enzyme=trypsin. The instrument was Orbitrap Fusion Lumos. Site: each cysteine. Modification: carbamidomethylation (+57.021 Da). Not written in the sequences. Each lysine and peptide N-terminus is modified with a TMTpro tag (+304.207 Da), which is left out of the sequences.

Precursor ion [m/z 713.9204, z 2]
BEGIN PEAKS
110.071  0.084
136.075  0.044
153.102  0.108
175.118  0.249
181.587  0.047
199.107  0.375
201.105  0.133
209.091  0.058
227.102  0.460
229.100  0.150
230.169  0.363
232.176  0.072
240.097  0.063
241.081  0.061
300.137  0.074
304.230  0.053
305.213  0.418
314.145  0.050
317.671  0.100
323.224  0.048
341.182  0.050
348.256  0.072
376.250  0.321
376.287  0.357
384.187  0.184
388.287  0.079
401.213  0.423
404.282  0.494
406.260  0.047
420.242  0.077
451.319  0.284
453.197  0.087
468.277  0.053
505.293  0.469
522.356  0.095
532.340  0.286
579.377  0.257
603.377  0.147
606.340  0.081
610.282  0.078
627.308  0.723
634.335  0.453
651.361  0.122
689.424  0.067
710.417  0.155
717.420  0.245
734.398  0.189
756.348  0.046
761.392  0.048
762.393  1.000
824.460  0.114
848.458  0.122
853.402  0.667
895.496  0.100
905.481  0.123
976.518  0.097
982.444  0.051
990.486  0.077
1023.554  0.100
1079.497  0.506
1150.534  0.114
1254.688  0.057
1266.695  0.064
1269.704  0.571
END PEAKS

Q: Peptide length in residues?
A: Peptide length = 8 residues.

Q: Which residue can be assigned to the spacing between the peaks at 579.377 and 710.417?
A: Observed 131.040, residue mass 131.040, matched to methionine (M).

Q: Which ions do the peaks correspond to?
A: y1 (451.319), y2 (522.356), y3 (579.377), y4 (710.417), y5 (824.460), y6 (895.496), y7 (1023.554), b1 (404.282), b2 (532.340), b3 (603.377), b4 (717.420), b5 (848.458), b6 (905.481), b7 (976.518), a1 (376.287), a4 (689.424), int(QAN) (314.145), tag ion (305.213)

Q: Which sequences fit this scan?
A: VQANMGAK (prob. 99%)